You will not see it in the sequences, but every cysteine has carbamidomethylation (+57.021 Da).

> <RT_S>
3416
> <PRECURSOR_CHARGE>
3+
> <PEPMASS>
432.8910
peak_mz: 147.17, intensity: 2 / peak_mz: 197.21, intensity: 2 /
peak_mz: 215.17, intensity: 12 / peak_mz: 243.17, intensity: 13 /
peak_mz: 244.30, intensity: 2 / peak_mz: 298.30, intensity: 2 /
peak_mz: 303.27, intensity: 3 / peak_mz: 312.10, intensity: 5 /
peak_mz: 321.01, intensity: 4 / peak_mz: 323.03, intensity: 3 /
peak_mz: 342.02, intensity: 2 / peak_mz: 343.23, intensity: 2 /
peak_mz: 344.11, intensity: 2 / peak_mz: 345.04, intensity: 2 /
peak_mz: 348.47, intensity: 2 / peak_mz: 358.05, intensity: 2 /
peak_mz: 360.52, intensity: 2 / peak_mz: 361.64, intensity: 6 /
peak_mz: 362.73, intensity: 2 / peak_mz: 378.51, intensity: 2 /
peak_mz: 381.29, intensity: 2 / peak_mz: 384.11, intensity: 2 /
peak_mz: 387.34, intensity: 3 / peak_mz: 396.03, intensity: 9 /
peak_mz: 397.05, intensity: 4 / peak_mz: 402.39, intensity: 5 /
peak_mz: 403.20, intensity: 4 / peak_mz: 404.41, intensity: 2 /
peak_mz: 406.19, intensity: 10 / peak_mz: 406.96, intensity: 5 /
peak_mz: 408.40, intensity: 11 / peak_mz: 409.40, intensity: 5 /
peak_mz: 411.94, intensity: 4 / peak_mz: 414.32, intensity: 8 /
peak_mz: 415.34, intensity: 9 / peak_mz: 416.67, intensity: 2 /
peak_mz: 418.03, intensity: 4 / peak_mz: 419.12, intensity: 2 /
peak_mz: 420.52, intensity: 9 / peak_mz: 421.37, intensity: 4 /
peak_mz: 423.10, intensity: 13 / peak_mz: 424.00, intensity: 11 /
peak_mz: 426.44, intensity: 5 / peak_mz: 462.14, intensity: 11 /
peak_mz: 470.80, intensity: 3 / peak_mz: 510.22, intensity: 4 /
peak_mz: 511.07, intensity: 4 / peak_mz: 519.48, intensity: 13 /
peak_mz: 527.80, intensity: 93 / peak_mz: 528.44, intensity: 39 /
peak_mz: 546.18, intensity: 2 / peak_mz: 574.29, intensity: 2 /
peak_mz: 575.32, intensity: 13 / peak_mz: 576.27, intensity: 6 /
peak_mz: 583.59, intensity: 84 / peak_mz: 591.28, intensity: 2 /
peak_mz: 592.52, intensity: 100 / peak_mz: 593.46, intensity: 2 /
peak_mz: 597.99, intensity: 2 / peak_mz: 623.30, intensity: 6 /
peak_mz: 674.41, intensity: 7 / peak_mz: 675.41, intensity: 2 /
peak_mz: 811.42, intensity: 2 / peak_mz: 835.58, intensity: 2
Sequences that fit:
- IENEHVIWEK (very strong)
Modified residues: none; Molecular formula: C59H89N15O18; Protein match: LSM2-LSM8 complex subunit LSM8 (LSM8, P47093); Organism: Saccharomyces cerevisiae; Measured neutral mass: 1295.651 Da; Order not shown by the fragments: I7-K10
Annotated peaks:
m/z 215.17: a2
m/z 243.17: b2
m/z 312.10: b5++
m/z 361.64: b6++
m/z 406.19: y6++
m/z 470.80: y7++
m/z 527.80: y8++
m/z 575.32: y4
m/z 576.27: y4 isotope
m/z 592.52: y9++
m/z 623.30: b5
m/z 674.41: y5
m/z 675.41: y5 isotope
m/z 811.42: y6

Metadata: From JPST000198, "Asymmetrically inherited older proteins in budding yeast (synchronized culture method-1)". Species of origin: Saccharomyces cerevisiae. The study looks for older proteins that are asymmetrically kept by budding yeast mother cells during division. Cells were synchronized in G1 with alpha-factor mating pheromone, then grown through one cycle while newly made proteins were labelled with a stable isotope amino acid. Mother and daughter cells were then separated and analysed in three datasets, each split into fractions. Sample conditions: material: mother cells; treatment: alpha-factor synchronization; time: one cell cycle after G1 release; fraction: fraction 5. The proteins underwent trypsin digestion. Instrument = LTQ Orbitrap. Low-resolution MS/MS; allow 0.5 m/z on fragment masses.